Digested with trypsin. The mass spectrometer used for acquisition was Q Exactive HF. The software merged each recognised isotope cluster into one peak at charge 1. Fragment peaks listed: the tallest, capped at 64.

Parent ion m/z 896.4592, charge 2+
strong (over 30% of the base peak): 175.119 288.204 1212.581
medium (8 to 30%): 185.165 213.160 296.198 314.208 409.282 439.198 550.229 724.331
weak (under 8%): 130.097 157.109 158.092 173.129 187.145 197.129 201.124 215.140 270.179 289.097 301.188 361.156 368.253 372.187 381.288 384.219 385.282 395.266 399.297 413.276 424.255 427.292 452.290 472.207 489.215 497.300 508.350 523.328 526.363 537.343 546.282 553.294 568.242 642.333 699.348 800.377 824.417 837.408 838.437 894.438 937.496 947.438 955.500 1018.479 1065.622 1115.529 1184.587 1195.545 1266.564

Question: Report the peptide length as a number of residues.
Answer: It has 17 residues.

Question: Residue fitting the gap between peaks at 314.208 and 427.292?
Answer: The step is 113.084; leucine or isoleucine (L/I) has residue mass 113.084 and matches it.

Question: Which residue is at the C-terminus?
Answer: Residue: arginine (R).

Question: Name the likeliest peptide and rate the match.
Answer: IVTIVGAEDGLGVEC[Trioxidation]LR
Conf.: 0.90

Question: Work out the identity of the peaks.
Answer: 175.119 y_1 | 288.204 y_2 | 439.198 y_3 | 568.242 y_4 | 724.331 y_6 | 837.408 y_7 | 894.438 y_8 | 1266.564 y_12 | 213.160 b_2 | 314.208 b_3 | 427.292 b_4 | 526.363 b_5 | 157.109 y_1-H2O | 158.092 y_1-NH3 | 550.229 y_4-H2O | 296.198 b_3-H2O | 409.282 b_4-H2O | 508.350 b_5-H2O | 937.496 b_10-H2O | 185.165 a_2 | 399.297 a_4 | 173.129 int. VT-CO | 187.145 int. TI-CO | 197.129 int. TI-H2O | 201.124 int. VT | 215.140 int. TI | 413.276 int. VTIV